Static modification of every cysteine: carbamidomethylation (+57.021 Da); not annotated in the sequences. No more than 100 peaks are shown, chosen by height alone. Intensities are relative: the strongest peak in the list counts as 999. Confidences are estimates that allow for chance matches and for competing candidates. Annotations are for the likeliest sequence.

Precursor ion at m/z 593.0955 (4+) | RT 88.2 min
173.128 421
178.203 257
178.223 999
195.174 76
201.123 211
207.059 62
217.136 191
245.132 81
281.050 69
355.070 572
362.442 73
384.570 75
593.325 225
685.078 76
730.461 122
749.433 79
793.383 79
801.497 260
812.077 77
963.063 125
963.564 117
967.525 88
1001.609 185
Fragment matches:
  730.461 y5
  801.497 y6
  1001.609 y8
  749.433 y13^2
  963.063 y17^2
  201.123 b2
  173.128 a2
  963.564 y17^2 iso1
Suggested sequence: TVLMVAEKPSLAQSIAK[+114.0429]ILSR (high)
Modifications: a diglycine remnant of ubiquitin on K17
Elemental formula: C104H185N29O31S
Monoisotopic mass: 2368.3512 Da
Precursor mass error: +0.7 ppm
Share of listed intensity explained: 34%
Precursor neutral mass: 2368.353 Da

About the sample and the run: Sample: Homo sapiens. Experimental condition: strain: HEK293T; material: cells; genotype: mysterin ATPase mutant (K2426A/K2775A) overexpression; extract: K-ε-GG ubiquitin remnant peptide enrichment. Digestion: trypsin. Fragmentation: HCD; instrument: Orbitrap Fusion Lumos.